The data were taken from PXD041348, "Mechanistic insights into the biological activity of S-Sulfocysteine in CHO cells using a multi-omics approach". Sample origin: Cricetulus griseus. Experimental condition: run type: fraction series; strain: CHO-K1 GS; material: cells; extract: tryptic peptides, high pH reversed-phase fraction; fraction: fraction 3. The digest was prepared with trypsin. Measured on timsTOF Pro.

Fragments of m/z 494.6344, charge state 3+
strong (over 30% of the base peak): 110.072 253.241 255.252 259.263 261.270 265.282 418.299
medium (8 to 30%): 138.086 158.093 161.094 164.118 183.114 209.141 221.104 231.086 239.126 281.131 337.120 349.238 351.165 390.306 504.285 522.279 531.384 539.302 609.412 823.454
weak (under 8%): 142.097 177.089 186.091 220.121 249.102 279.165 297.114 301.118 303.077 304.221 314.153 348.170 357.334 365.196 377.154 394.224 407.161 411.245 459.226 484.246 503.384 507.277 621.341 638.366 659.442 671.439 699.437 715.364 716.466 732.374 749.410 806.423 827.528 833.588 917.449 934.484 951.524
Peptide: (+304.21)-LIQGQVQHVR, confident
Modified residues: a TMTpro tag on the N-terminus; Calculated monoisotopic mass: 1480.8799 Da; Error: +1.0 ppm; Share of listed intensity explained: 31%; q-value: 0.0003; Measured neutral mass: 1480.881 Da
Fragment assignments: H immonium at 110.07 | y1-NH3 at 158.09 | internal-VQH at 365.20 | a1 at 390.31 | y3-NH3 at 394.22 | y3 at 411.25 | b1 at 418.30 | a2 at 503.38 | y4-NH3 at 522.28 | b2 at 531.38 | y4 at 539.30 | y5-NH3 at 621.34 | y5 at 638.37 | b3 at 659.44 | b4-NH3 at 699.44 | b4 at 716.47 | y6-NH3 at 749.41 | y7-NH3 at 806.42 | y7 at 823.45 | y8-NH3 at 934.48 | y8 at 951.52